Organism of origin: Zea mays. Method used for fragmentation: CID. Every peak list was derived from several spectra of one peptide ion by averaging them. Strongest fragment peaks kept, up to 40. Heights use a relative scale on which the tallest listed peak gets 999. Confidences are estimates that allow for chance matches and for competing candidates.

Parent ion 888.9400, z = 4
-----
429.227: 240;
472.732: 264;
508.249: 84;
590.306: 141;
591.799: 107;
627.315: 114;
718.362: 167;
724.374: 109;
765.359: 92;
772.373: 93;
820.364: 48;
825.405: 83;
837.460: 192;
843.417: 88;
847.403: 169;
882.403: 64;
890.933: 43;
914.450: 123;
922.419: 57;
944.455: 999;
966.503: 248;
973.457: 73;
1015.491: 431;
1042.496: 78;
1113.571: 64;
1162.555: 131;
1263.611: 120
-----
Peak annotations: 590.306 = y6, 718.362 = y7 +Q, 847.403 = y8 +E, 944.455 = y9 +P, 472.732 = y9²⁺, 1015.491 = y10 +A, 508.249 = y10²⁺, 1162.555 = y11 +F, 1263.611 = y12 +T, 429.227 = b4, 724.374 = b7 +PPT, 837.460 = b8 +L, 966.503 = b9 +E, 1113.571 = b10 +F
Plausible peptides:
1) VTVEPPTLEFSAAQQTQEYAVTFAPEQGSVAEK: 0.90
Modifications: none | Molecular formula: C158H242N38O55 | Backbone bonds with an ion: 12 of 32 | Order not fixed by the main ion series: V1-E4, P5-T7, S11-V21, G28-K33